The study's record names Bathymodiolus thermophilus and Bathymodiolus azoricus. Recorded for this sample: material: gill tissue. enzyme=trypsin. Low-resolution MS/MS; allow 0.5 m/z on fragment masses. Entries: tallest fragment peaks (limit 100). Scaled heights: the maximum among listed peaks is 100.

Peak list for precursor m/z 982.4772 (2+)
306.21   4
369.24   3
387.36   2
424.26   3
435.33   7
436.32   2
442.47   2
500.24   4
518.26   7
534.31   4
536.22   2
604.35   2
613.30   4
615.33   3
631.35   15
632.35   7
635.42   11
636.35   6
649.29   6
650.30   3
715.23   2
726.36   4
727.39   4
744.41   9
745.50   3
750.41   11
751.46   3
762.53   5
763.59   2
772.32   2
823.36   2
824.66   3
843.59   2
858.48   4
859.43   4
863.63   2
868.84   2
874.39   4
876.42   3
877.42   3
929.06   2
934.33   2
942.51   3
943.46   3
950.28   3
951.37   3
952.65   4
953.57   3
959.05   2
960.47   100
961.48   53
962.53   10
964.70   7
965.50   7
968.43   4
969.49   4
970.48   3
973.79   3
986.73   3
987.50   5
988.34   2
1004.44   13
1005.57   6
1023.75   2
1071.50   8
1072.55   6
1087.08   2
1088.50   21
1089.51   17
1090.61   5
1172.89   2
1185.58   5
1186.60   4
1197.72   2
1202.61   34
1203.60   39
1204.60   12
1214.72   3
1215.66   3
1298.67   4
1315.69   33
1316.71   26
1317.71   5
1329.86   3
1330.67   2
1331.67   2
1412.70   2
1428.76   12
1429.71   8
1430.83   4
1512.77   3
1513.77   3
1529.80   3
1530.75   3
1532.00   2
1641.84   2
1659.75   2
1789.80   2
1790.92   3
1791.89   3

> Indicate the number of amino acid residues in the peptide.
17 residues.

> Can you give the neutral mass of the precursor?
1962.940 Da, the result of (m/z minus 1.00728) times 2.

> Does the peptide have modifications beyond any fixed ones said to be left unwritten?
No, none.

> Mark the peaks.
960.47 [y8]; 961.48 [y8 isotope]; 1202.61 [y10]; 1315.69 [y11]; 1316.71 [y11 isotope]; 1088.50 [y9]; 1089.51 [y9 isotope]; 631.35 [b6-18]; 1004.44 [b9]; 1428.76 [y12]; 635.42 [y5]; 750.41 [y6]; 744.41 [b7-18]; 1429.71 [y12 isotope]; 1071.50 [y9-17]; 435.33 [y3]; 518.26 [b5-18]; 632.35 [b6-18 isotope]; 649.29 [b6]; 1005.57 [b9 isotope]; 1072.55 [y9-17 isotope]; 636.35 [y5 isotope]; 762.53 [b7]; 987.50 [b9-17]; 1185.58 [y10-17]; 859.43 [b8-17]; 306.21 [y2]; 534.31 [y4]; 1298.67 [y11-17]; 943.46 [y8-17]; 1214.72 [b11]; 1530.75 [b14 isotope]; 745.50 [b7-18 isotope]; 1529.80 [b14]; 751.46 [y6 isotope]; 942.51 [y8-18]; 876.42 [b8]; 1215.66 [b11 isotope]; 650.30 [b6 isotope]; 1512.77 [b14-17]; 988.34 [b9-17 isotope]; 436.32 [y3 isotope]; 1412.70 [b13-18]; 763.59 [b7 isotope]; 1641.84 [b15-17]; 536.22 [b5]; 1789.80 [b16]

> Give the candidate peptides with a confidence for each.
ETSSMIINQPLDTVEMR
Assignment confidence: 0.99

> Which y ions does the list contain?
y2, y3, y4, y5, y6, y8, y9, y10, y11 and y12.